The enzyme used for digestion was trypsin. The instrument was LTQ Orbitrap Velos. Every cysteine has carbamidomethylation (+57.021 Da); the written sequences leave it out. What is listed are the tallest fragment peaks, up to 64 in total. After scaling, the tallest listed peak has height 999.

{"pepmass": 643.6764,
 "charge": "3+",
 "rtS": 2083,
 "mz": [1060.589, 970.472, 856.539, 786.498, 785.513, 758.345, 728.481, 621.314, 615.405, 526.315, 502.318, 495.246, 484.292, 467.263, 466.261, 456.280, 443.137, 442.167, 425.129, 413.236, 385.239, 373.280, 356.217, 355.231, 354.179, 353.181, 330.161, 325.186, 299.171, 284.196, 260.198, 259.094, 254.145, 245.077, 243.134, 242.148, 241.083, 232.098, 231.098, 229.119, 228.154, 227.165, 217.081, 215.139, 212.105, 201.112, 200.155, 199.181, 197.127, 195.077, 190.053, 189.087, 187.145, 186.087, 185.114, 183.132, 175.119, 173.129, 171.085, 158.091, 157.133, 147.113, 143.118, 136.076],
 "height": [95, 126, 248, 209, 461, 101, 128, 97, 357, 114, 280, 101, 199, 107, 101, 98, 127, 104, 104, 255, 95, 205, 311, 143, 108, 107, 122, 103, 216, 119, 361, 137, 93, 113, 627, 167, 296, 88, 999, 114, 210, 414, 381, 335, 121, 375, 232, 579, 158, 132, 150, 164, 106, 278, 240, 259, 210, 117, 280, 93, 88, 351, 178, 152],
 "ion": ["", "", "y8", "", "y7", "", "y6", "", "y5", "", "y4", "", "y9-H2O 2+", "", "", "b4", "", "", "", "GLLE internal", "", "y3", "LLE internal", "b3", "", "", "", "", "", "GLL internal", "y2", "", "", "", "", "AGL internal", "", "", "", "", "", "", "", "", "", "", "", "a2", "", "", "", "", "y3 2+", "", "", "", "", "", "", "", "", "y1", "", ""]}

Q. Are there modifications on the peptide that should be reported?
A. No modifications to list.

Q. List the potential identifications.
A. LLQTDDEEEAGLLELLK (very strong, 99%)

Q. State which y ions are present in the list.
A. y1, y2, y3, y4, y5, y6, y7 and y8.

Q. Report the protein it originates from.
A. Exportin-2 (Cse1l, Q9ERK4), residues 252 to 268.